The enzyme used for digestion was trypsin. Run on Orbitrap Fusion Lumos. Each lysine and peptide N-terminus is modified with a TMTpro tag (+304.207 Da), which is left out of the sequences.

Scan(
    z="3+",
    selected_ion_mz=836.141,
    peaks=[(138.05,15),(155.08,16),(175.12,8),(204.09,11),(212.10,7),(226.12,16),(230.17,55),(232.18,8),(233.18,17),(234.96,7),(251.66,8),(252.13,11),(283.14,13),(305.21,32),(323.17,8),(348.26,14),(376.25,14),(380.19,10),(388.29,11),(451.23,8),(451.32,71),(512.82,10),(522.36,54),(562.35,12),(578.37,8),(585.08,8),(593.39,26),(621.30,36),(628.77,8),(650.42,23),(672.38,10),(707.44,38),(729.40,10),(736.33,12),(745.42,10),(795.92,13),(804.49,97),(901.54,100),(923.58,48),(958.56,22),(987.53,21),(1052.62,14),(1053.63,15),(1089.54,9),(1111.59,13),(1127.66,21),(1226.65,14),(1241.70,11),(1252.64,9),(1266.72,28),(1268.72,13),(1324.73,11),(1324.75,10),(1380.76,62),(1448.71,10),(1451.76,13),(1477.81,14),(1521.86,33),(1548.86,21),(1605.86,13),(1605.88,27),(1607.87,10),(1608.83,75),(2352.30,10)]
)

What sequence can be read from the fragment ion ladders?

From precursor m/z 836.141 and charge 3+, the neutral mass comes to 2505.401 Da.

y series read C-terminus first; origin at water plus a proton (19.018):
y1 451.32: +432.30 = K(+304.21)
y2 522.36: +71.04 = A
y3 593.39: +71.03 = A
y4 650.42: +57.03 = G
y5 707.44: +57.02 = G
y6 804.49: +97.05 = P
y7 901.54: +97.05 = P
y8 958.56: +57.02 = G
Last y -> MH+ (whole peptide): 1547.85 = an unresolved gap

b ions in order from the N-terminus, measured from a proton (1.007):
b1 376.25: +375.24 = A with the terminal +304.21
b3 923.58: +547.33 = a mass that would fit D + K(+304.21)
b4 1052.62: +129.04 = E
b6 1266.72: +214.10 = a mass that would fit D + V
b? 1380.76: +114.04 = tentatively N, or G + G
b? 1477.81: +97.05 = P
b? 1548.86: +71.05 = A
b? 1605.88: +57.02 = G

These steps get as far as A<547.33>E<214.10><114.04>PAGPPGGAAK, leaving the gaps open.

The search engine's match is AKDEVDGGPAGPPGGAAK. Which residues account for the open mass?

K(+304.21)D accounts for the 547.33 gap (calc. 547.329).
VD accounts for the 214.10 gap (calc. 214.095).
GG accounts for the 114.04 gap (calc. 114.043).
Its calculated mass is 2505.401 Da, and the precursor gives 2505.401.

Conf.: 0.99
Fragment ions: 901.54 y_7 | 804.49 y_6 | 451.32 y_1 | 1380.76 b_8 | 522.36 y_2 | 923.58 b_3 | 707.44 y_5 | 305.21 tag ion | 1266.72 b_6 | 1605.88 b_11 | 593.39 y_3 | 650.42 y_4 | 958.56 y_8 | 1548.86 b_10 | 155.08 internal-GP | 226.12 internal-GPA | 1053.63 b_4 isotope | 348.26 a_1 | 1052.62 b_4 | 376.25 b_1 | 1477.81 b_9 | 283.14 internal-GGPA | 252.13 internal-GPP | 380.19 internal-PPGGA | 451.23 internal-PPGGAA | 323.17 internal-PAGP | 212.10 internal-GGP